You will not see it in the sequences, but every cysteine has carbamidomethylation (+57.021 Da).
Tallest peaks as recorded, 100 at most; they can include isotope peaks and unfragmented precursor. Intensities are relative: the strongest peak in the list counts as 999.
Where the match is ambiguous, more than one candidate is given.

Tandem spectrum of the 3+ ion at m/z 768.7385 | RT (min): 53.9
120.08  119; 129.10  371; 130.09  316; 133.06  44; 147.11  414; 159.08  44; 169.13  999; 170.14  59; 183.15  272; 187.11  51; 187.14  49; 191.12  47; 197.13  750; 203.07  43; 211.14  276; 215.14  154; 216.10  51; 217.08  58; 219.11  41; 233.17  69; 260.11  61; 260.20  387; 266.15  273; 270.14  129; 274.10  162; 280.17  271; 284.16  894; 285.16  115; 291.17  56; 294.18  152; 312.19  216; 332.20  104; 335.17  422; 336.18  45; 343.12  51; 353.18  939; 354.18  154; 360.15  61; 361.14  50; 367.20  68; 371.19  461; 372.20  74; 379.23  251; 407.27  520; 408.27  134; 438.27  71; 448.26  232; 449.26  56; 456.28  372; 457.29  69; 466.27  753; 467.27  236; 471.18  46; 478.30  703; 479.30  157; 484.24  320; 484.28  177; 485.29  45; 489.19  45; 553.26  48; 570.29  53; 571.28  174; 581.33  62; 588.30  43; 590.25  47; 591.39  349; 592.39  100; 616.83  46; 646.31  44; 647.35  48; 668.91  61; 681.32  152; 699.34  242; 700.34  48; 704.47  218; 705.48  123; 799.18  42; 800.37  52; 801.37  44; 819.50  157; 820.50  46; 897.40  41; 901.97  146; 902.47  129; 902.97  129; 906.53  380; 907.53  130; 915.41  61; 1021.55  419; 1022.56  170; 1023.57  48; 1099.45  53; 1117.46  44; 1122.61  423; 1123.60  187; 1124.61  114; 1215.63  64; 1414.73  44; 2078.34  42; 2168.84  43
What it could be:
- PVSSIPLTGDSQTDSDIIAFIK: 99%
Modifications: none
Mass error: +1.7 ppm
Explained intensity: 80%
Protein match: Kinesin-like protein KIF6 (KIF6, Q6ZMV9)
Location: 779-800
Taxon: Homo sapiens
Observed mass: 2303.194 Da
Residues whose order the peaks leave open: P1-V2, L7-Q12
Peaks accounted for:
169.13 → a2
353.18 → b4-H2O
284.16 → b3
466.27 → b5-H2O
197.13 → b2
478.30 → y4
407.27 → y3
371.19 → b4
1122.61 → y10
1021.55 → y9
147.11 → y1
260.20 → y2
906.53 → y8
456.28 → a5
129.10 → y1-H2O
591.39 → y5
484.24 → int(PLTGD)
130.09 → y1-NH3
211.14 → int(IP)
266.15 → b3-H2O
183.15 → int(IP-CO)
467.27 → b5-H2O 13C
704.47 → y6
312.19 → int(PLT)
484.28 → b5
571.28 → int(PLTGDS)
1022.56 → y9 13C
274.10 → int(TGD)
479.30 → y4 13C
819.50 → y7
215.14 → int(LT)
354.18 → b4-H2O 13C
294.18 → int(PLT-H2O)
901.97 → y17-H2O^2+
408.27 → y3 13C
907.53 → y8 13C
902.97 → y17-H2O^2+ 13C2
902.47 → y17-H2O^2+ 13C
705.48 → y6 13C
120.08 → imm(F)
285.16 → b3 13C
332.20 → int(IAF)
592.39 → y5 13C
372.20 → b4 13C
457.29 → a5 13C
581.33 → b6
170.14 → a2 13C
217.08 → int(TD)
216.10 → int(SQ)
187.11 → int(VS)
361.14 → int(TGDS)
187.14 → int(LT-CO)
1023.57 → y9 13C2
191.12 → int(AF-CO)
820.50 → y7 13C
616.83 → y11-H2O^2+
159.08 → int(TG)
203.07 → int(DS)
219.11 → int(AF)

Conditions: The sample was obtained from Homo sapiens. Proteins were subjected to digestion with trypsin. Fragmentation was done with HCD.